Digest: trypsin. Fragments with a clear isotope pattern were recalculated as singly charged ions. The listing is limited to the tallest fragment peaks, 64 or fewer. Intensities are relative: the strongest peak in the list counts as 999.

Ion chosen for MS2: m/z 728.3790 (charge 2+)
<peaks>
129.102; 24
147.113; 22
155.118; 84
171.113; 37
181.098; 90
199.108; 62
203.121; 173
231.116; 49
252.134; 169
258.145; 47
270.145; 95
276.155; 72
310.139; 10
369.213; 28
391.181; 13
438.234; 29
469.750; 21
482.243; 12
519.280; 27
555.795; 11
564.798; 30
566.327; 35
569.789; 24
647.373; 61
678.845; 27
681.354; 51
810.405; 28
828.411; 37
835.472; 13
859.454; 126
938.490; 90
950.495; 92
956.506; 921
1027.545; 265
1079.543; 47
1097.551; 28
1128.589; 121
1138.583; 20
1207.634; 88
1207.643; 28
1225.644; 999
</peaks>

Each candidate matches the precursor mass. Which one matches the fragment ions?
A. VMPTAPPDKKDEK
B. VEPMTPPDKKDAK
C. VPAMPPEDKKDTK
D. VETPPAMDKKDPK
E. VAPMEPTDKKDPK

A. For the b and y ions, the match counts are 13 for A, 2 for B, 2 for C, 3 for D and 4 for E.

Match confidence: 99%
Identified fragments: 129.102 is y1-H2O | 147.113 is y1 | 171.113 is internal-PT-CO | 181.098 is internal-PT-H2O | 199.108 is internal-PT | 203.121 is a2 | 231.116 is b2 | 252.134 is internal-PTA-H2O | 258.145 is y2-H2O | 270.145 is internal-PTA | 276.155 is y2 | 310.139 is internal-PPD | 391.181 is y3 | 438.234 is internal-PPDK | 469.750 is y8-H2O^2 | 482.243 is b5-H2O | 519.280 is y4 | 555.795 is y10-H2O^2 | 564.798 is y10^2 | 566.327 is internal-PPDKK | 647.373 is y5 | 678.845 is y12^2 | 681.354 is internal-PPDKKD | 859.454 is y7 | 938.490 is y8-H2O | 956.506 is y8 | 1027.545 is y9 | 1128.589 is y10 | 1207.634 is y11-H2O | 1225.644 is y11